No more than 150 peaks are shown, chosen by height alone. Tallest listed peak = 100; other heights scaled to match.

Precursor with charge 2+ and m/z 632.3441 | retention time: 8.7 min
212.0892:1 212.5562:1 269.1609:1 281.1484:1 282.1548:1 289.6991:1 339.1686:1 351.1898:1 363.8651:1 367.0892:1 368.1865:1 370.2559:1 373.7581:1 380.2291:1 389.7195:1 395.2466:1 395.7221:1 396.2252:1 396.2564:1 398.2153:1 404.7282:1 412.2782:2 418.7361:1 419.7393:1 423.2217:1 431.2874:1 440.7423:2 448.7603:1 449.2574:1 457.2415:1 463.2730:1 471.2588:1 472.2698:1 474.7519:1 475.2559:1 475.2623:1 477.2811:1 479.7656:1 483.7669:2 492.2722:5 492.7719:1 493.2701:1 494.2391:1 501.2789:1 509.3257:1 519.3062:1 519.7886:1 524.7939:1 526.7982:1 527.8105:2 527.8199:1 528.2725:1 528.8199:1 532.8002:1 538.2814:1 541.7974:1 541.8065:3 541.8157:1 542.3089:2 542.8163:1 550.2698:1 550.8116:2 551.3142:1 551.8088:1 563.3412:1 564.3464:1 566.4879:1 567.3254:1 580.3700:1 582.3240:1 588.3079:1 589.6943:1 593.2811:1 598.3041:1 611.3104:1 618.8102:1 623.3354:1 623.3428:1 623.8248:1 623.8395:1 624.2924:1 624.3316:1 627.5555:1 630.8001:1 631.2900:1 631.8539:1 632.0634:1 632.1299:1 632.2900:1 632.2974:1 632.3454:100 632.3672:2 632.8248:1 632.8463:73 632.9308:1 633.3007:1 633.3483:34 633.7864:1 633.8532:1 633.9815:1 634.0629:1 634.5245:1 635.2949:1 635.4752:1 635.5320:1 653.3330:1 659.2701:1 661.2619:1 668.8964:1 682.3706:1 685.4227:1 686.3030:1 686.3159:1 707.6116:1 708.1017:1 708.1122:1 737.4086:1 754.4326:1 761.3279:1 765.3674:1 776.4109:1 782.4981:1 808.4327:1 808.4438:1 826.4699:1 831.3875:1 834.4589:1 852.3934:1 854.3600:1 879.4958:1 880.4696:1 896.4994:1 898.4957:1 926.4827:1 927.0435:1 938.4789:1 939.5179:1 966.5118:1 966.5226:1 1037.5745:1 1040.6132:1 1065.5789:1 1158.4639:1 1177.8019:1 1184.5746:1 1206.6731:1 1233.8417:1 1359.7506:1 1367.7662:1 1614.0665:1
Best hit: RVRPASSAASVY
Match confidence: 99%
Modifications: none | Chemical formula: C54H90N18O17 | Mass error: +0.4 ppm | Cleavages seen: 7 of 11 | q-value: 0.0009 | Order not shown by the fragments: R1-R3
Peak labels: 281.1484 -> y2, 368.1865 -> y3, 852.3934 -> y9, 412.2782 -> b3, 509.3257 -> b4, 580.3700 -> b5, 754.4326 -> b7, 896.4994 -> b9, 448.7603 -> b9++, 492.2722 -> b10++, 541.8065 -> b11++, 395.2466 -> b3-NH3, 563.3412 -> b5-NH3, 737.4086 -> b7-NH3, 808.4438 -> b8-NH3, 404.7282 -> b8-NH3++, 879.4958 -> b9-NH3, 966.5118 -> b10-NH3, 483.7669 -> b10-NH3++, 1065.5789 -> b11-NH3, 532.8002 -> b11-H2O++, 623.3354 -> parent-H2O++, 623.8248 -> parent-NH3++, 632.3454 -> parent++, 449.2574 -> b9++ iso1, 492.7719 -> b10++ iso1, 493.2701 -> b10++ iso2, 542.3089 -> b11++ iso1, 623.8395 -> parent-H2O++ iso1, 632.8463 -> parent++ iso1, 633.3483 -> parent++ iso2, 633.8532 -> parent++ iso3

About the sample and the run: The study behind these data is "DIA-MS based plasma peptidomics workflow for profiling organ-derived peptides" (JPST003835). Source species: Mus musculus. Endogenous peptide extraction from mouse plasma (6 µL equivalent) and organs (400 µg equivalent); timsTOF HT LC-MS with DDA and DIA acquisition; some liver DDA runs compare precursor charge ranges 1-5 and 2-5. The sample: material: pancreas; extract: endogenous peptide extract. Proteolytic digestion was not part of the sample preparation. Which instrument? timsTOF HT.